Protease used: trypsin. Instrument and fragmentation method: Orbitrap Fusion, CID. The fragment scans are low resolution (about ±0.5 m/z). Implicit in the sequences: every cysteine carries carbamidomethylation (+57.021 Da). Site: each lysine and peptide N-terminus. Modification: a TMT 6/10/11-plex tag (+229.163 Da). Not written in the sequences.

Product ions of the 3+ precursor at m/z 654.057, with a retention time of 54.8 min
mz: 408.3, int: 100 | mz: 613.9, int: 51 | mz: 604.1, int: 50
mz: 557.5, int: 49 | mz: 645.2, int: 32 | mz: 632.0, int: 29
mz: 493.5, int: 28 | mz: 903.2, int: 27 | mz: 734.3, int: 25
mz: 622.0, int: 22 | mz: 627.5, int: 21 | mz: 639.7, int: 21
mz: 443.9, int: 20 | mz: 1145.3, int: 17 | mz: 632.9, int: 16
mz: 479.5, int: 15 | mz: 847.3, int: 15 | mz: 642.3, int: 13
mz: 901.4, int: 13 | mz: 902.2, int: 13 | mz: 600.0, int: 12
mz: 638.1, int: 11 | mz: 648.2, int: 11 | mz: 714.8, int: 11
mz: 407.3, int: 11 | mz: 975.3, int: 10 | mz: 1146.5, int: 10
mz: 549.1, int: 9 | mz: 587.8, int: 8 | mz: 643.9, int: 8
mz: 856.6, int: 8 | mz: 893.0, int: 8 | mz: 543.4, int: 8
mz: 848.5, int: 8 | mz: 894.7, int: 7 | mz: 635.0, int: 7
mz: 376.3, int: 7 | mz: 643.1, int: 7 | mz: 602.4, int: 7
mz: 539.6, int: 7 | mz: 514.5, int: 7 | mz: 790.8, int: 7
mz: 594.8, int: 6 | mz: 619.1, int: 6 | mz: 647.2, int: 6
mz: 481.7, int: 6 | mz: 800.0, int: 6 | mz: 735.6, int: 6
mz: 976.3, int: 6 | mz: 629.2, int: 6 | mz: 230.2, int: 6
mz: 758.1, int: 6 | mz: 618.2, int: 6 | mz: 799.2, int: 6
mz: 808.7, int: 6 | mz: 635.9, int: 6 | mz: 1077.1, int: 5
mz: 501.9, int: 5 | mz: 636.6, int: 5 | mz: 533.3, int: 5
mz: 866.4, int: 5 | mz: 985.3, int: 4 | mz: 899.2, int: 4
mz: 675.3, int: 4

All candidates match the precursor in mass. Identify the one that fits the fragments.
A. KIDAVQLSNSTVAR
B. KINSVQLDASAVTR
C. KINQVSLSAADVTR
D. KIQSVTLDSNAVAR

KIDAVQLSNSTVAR, option A. b and y ions with a match: 16 for A, 8 for B, 5 for C and 2 for D.

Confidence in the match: almost certain, 99%
Peak annotations:
408.3: b3++
613.9: b7++
557.5: b6++
493.5: b5++
734.3: y7+
443.9: b4++
1145.3: y11+
847.3: y8+
714.8: b9++
975.3: y9+
1146.5: y11+ isotope
647.2: y6+
976.3: y9+ isotope
629.2: y6-H2O+
758.1: b10++
533.3: y5+